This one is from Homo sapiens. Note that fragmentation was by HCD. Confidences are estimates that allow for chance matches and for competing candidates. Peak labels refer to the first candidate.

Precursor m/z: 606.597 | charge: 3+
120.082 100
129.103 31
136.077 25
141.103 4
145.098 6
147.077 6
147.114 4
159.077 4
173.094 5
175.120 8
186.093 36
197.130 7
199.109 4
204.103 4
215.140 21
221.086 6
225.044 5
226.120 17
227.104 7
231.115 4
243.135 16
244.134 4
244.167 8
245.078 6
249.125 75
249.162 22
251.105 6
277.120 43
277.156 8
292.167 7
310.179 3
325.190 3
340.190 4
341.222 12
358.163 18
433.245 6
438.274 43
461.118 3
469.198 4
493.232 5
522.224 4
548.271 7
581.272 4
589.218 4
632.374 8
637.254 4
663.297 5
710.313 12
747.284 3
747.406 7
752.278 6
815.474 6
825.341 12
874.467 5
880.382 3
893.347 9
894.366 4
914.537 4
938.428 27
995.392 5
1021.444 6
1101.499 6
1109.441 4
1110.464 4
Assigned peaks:
147.114 → y1
277.120 → b2
129.103 → y1-H2O
249.125 → a2
120.082 → imm. F
136.077 → imm. Y
What it could be:
1. FQ[Deamidated]SAC[Carbamidomethyl]DSC[Carbamidomethyl]YFIPHGK (0.60)
Precursor neutral mass: 1816.769 Da